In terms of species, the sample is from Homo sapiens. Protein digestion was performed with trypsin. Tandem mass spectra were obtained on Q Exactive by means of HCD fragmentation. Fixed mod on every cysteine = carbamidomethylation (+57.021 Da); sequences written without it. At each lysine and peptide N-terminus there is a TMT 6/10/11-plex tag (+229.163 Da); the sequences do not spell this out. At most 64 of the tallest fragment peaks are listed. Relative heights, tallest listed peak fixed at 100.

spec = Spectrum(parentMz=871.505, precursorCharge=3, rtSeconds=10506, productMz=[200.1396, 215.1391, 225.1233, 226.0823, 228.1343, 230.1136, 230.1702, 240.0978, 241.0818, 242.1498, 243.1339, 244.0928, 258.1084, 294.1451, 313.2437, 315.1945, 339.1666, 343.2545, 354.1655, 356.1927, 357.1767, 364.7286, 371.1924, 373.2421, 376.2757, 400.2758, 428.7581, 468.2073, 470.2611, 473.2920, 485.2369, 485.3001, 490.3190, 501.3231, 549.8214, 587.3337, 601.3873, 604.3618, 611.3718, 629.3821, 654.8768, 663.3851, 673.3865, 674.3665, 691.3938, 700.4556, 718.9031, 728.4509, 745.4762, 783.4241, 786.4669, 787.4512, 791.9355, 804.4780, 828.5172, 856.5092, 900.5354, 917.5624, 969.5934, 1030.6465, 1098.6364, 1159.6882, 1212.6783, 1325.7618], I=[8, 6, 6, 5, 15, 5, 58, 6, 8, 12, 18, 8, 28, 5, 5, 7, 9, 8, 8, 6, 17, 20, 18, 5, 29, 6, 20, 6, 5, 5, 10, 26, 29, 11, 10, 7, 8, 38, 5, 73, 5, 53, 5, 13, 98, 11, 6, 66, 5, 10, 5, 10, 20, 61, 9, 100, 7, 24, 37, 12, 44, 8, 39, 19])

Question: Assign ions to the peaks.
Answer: y1 = 376.2757, y2 = 490.3190, y3 = 604.3618, y4 = 691.3938, y5 = 804.4780, y6 = 917.5624, y7 = 1030.6465, y8 = 1159.6882, b1 = 343.2545, b2 = 400.2758, b3 = 501.3231, b4 = 629.3821, b5 = 728.4509, b6 = 856.5092, b7 = 969.5934, b8 = 1098.6364, b9 = 1212.6783, b10 = 1325.7618, y2-NH3 = 473.2920, y3-NH3 = 587.3337, y4-H2O = 673.3865, y4-NH3 = 674.3665, y5-H2O = 786.4669, y5-NH3 = 787.4512, y6-NH3 = 900.5354, b4-H2O = 611.3718, a4 = 601.3873, a5 = 700.4556, a6 = 828.5172, int QV-CO = 200.1396, int LE-CO = 215.1391, int LE-H2O = 225.1233, int EN-H2O = 226.0823, int QV = 228.1343, int TQ = 230.1136, int QE-H2O = 240.0978, int QL = 242.1498, int LE = 243.1339, int EN = 244.0928, int QE = 258.1084, int LEN-H2O = 339.1666, int QVQ = 356.1927, int LEN = 357.1767, int QLE = 371.1924, int VQLE = 470.2611, int QLEN = 485.2369, tag ion = 230.1702

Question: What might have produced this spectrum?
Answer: LGTQVQLENLQELLLSNNK (99%)